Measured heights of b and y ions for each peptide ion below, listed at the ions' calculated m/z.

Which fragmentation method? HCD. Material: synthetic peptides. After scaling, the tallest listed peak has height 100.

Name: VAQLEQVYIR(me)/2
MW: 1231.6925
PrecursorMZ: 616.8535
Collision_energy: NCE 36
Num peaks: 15
171.113 29 b2
189.135 30 y1
299.171 43 b3
302.219 15 y2
412.255 4 b4
465.282 42 y3
541.298 3 b5
564.350 36 y4
669.357 2 b6
692.409 55 y5
821.452 100 y6
934.536 92 y7
1044.572 5 b9
1062.594 17 y8
1133.631 9 y9

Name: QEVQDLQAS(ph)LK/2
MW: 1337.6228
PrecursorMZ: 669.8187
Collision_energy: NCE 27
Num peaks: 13
147.113 32 y1
258.108 76 b2
260.197 10 y2
357.177 54 b3
427.195 36 y3
491.734 23 y8++
498.232 21 y4
541.268 24 y9++
626.291 22 y5
739.375 43 y6
854.402 100 y7
982.461 17 y8
1081.529 83 y9

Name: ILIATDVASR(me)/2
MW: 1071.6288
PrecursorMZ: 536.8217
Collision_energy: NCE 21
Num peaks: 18
189.135 1 y1
227.175 91 b2
276.167 5 y2
340.259 28 b3
347.204 7 y3
411.297 15 b4
423.738 38 y8++
446.272 6 y4
480.280 8 y9++
512.344 4 b5
561.299 17 y5
627.371 3 b6
662.347 44 y6
726.440 3 b7
733.384 70 y7
797.477 2 b8
846.468 100 y8
959.552 6 y9

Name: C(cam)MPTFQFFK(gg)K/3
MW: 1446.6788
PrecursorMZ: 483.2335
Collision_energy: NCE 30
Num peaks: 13
147.113 17 y1
292.078 63 b2
342.197 7 y4++
389.251 56 y2
490.179 58 b4
536.319 70 y3
578.811 35 y8++
637.247 17 b5
683.388 100 y4
765.306 11 b6
811.446 20 y5
958.515 23 y6
1059.562 14 y7

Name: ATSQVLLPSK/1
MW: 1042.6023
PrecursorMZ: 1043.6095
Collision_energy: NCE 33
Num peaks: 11
147.113 8 y1
173.092 13 b2
234.145 19 y2
331.198 100 y3
388.183 31 b4
444.282 41 y4
487.251 68 b5
557.366 14 y5
600.335 47 b6
656.434 4 y6
713.419 15 b7

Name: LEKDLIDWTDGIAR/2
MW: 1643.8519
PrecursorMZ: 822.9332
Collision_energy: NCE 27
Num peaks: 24
175.119 6 y1
243.134 9 b2
246.156 6 y2
371.229 6 b3
416.262 33 y4
486.256 31 b4
531.289 8 y5
599.340 31 b5
632.336 21 y6
701.870 100 y12++
712.424 29 b6
766.391 17 y13++
818.416 51 y7
827.451 18 b7
933.442 97 y8
1013.530 5 b8
1046.526 58 y9
1114.578 2 b9
1159.611 29 y10
1229.605 7 b10
1274.638 48 y11
1399.710 2 b12
1402.733 12 y12
1470.747 2 b13

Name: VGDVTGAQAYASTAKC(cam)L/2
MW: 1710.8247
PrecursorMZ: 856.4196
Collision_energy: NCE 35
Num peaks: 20
132.102 1 y1
157.097 9 b2
272.124 100 b3
292.133 32 y2
371.193 12 b4
420.228 28 y3
472.240 4 b5
491.265 10 y4
592.312 7 y5
600.299 3 b7
679.344 12 y6
728.357 2 b8
750.381 10 y7
799.394 3 b9
913.445 8 y8
984.482 6 y9
1112.541 3 y10
1183.578 2 y11
1240.599 9 y12
1341.647 8 y13